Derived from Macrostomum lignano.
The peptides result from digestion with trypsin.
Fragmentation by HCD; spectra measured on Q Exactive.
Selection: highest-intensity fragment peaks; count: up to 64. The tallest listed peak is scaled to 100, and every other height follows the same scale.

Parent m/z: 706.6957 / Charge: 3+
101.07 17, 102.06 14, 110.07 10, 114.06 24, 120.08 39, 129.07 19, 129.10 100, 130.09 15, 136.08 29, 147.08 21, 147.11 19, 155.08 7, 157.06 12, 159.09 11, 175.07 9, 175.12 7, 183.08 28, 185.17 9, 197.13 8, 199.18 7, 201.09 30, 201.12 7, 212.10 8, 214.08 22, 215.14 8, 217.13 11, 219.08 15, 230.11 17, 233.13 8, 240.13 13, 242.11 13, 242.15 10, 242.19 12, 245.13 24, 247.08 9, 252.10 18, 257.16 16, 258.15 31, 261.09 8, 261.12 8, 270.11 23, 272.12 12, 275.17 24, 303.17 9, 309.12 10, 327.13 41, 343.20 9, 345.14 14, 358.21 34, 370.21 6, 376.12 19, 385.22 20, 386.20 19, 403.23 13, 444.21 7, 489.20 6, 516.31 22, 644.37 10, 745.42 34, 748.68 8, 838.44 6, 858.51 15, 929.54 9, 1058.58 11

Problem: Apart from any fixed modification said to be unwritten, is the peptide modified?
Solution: Yes, acetylation on the N-terminus.

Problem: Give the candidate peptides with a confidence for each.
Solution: [Acetyl]-ASSGVDMELKEAITQLQQK (0.99)

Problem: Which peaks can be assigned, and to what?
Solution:
- 101.07: imm. Q
- 102.06: imm. E
- 114.06: b(1)
- 129.10: y(1)-H2O
- 130.09: y(1)-NH3
- 147.11: y(1)
- 183.08: b(2)-H2O
- 201.09: b(2)
- 257.16: y(2)-H2O
- 258.15: y(2)-NH3
- 270.11: b(3)-H2O
- 272.12: int. GVD
- 275.17: y(2)
- 327.13: b(4)-H2O
- 343.20: int. ITQ
- 345.14: b(4)
- 370.21: int. QLQ
- 376.12: int. DME
- 385.22: y(3)-H2O
- 386.20: y(3)-NH3
- 403.23: y(3)
- 444.21: b(5)
- 489.20: int. DMEL
- 516.31: y(4)
- 644.37: y(5)
- 745.42: y(6)
- 858.51: y(7)
- 929.54: y(8)
- 1058.58: y(9)